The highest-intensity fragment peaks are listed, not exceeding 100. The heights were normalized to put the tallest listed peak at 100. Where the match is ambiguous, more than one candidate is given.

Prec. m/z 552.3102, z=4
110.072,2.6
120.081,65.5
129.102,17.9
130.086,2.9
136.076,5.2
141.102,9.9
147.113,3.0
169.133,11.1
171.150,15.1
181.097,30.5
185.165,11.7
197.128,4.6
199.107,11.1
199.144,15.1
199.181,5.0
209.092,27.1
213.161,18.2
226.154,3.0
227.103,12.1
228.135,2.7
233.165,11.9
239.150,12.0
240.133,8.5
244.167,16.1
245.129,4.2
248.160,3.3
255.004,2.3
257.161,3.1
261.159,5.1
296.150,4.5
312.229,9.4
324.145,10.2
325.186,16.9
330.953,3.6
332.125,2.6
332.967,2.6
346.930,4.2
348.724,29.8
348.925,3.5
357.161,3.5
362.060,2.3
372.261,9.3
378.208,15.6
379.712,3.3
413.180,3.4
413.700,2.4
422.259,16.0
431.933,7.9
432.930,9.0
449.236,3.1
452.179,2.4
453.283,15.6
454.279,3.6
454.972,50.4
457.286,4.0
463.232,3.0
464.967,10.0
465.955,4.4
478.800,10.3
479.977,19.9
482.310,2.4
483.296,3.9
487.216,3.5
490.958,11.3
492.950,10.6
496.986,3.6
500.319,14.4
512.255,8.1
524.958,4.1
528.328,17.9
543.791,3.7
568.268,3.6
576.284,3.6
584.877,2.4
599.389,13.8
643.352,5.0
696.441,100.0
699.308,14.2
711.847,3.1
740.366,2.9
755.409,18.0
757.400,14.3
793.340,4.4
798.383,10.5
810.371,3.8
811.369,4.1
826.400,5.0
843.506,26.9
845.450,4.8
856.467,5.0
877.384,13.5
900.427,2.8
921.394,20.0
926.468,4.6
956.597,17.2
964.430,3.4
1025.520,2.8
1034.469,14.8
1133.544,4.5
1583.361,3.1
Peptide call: EPPEKDDQLVVLFPVQKPK [0.99]
Modifications: none; Observed mass: 2205.212 Da
Peak assignments: y(6) 696.441; imm F 120.081; y(6)++ 348.724; b(2)-H2O 209.092; y(7) 843.506; b(8)-H2O 921.394; internal LV 213.161; y(9)++ 528.328; y(1)-H2O 129.102; y(8) 956.597; internal PVQ 325.186; y(2) 244.167; y(7)++ 422.259; internal PVQK 453.283; internal VV-CO 171.150; internal VV 199.144; b(9)-H2O 1034.469; y(4) 500.319; y(5) 599.389; b(2) 227.103; internal LF-CO 233.165; internal LV-CO 185.165; a(2) 199.107; internal PV-CO 169.133; y(8)++ 478.800; internal LVV 312.229; y(3) 372.261; internal LF 261.159; b(15)-NH3++ 845.450; internal PV 197.128; b(10)-H2O 1133.544; b(7)-H2O 793.340; internal FP 245.129; y(4)-NH3 483.296; b(10)++ 576.284; internal KDDQ 487.216; internal QK 257.161; y(2)-H2O 226.154; y(1) 147.113; y(1)-NH3 130.086; internal VQ 228.135; y(4)-H2O 482.310

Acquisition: Organism of origin: Homo sapiens. For these spectra the fragmentation method was HCD.